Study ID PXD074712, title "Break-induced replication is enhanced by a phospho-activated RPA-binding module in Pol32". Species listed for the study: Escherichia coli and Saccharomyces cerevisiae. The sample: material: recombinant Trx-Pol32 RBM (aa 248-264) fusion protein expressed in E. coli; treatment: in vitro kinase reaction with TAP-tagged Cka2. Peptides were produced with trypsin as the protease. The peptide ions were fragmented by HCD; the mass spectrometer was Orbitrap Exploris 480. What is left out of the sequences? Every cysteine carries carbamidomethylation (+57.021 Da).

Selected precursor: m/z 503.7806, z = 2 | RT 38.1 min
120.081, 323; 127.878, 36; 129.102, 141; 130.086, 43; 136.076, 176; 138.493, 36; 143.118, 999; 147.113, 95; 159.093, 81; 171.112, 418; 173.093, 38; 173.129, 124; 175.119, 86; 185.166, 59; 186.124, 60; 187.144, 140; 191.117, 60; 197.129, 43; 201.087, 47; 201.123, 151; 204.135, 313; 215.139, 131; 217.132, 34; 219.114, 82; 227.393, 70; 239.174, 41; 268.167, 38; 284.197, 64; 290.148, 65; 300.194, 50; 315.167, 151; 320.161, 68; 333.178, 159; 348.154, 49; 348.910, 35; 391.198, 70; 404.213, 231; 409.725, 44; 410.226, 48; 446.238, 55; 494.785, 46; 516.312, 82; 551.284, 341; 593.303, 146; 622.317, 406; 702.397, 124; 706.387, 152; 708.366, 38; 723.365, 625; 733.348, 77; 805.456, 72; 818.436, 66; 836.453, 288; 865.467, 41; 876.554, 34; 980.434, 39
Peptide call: GLLTAFAEGK
Probability: 99%
PTMs: none | Molecular formula: C46H75N11O14 | Theoretical neutral mass: 1005.5495 Da | Precursor mass error: -2.8 ppm | Protein match: DNA polymerase I (polA, P00582) | Species: Escherichia coli | Observed mass: 1005.547 Da
Fragment annotation:
F immonium	120.081
y1-H2O	129.102
y1-NH3	130.086
a2	143.118
y1	147.113
b2	171.112
internal TA	173.093
y2-H2O	186.124
internal LT-CO	187.144
internal AF-CO	191.117
internal LT-H2O	197.129
internal AE	201.087
y2	204.135
internal LT	215.139
internal AF	219.114
b3	284.197
internal AFA	290.148
y3-H2O	315.167
internal TAF	320.161
y3	333.178
internal FAE	348.154
internal TAFA	391.198
y4	404.213
y8-H2O++	409.725
y5	551.284
y6	622.317
y7	723.365
y8-H2O	818.436
y8	836.453